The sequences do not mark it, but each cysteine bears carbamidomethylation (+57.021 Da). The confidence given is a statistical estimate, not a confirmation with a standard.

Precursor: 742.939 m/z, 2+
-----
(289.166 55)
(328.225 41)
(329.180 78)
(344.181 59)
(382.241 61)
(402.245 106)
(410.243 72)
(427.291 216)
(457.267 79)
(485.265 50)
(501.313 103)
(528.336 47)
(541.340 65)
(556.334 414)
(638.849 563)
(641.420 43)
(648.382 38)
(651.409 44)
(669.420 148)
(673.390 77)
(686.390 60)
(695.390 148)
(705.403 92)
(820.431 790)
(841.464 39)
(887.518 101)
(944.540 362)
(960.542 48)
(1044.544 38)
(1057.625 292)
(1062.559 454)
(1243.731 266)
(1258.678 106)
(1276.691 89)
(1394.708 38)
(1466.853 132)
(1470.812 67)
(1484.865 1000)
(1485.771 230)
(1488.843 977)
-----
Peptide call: LQSVLGK(+86.04)VNEIAK
Confidence: good
Could also be: none close
Elemental formula: C66H117N17O21; Monoisotopic mass: 1483.8610 Da; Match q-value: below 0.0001; Protein match: Dynactin subunit 2 (Dctn2, Q99KJ8); Taxon: Mus musculus
Fragment ions: 673.390 y6, 887.518 y7, 944.540 y8, 1057.625 y9, 1243.731 y11, 686.390 y12^2, 329.180 b3, 541.340 b5, 410.243 b4-H2O, 1484.865 prec

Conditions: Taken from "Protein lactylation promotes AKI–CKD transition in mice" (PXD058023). The specimen is from Mus musculus. Digestion of the proteins employed trypsin. Tandem mass spectra were obtained on timsTOF Pro. The software merged each recognised isotope cluster into one peak at charge 1.